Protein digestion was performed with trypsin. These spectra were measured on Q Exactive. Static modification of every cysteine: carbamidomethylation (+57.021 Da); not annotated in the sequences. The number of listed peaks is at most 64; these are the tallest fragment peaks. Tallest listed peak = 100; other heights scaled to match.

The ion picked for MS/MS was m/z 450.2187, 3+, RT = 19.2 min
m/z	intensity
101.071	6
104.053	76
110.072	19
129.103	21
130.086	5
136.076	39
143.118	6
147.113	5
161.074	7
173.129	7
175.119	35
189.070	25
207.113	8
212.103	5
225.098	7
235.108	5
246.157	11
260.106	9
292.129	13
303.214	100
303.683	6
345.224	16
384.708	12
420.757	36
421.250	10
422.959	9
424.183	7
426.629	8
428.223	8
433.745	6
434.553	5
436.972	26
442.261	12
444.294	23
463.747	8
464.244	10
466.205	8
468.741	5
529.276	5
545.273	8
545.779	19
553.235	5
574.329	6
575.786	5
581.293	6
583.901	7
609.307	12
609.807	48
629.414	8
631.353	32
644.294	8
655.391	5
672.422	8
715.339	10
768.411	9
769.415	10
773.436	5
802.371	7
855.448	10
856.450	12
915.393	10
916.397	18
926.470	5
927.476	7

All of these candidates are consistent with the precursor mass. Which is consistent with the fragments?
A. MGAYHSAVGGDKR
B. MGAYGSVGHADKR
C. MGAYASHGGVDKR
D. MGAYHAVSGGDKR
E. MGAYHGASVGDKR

C fits best. How many b and y ions match? 10 for A, 9 for B, 15 for C, 9 for D and 10 for E.

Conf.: firm
Peak assignments: 104.053 imm. M; 110.072 imm. H; 136.076 imm. Y; 161.074 a2; 175.119 y1; 189.070 b2; 207.113 int(AY-CO); 225.098 int(SH); 235.108 int(AY); 260.106 b3; 292.129 int(GAY); 303.214 y2; 384.708 y7^2+; 428.223 y8^2+; 463.747 y9^2+; 466.205 b10^2+; 545.273 y10^2+; 574.329 y5; 609.307 y12^2+; 631.353 y6; 768.411 y7; 855.448 y8; 926.470 y9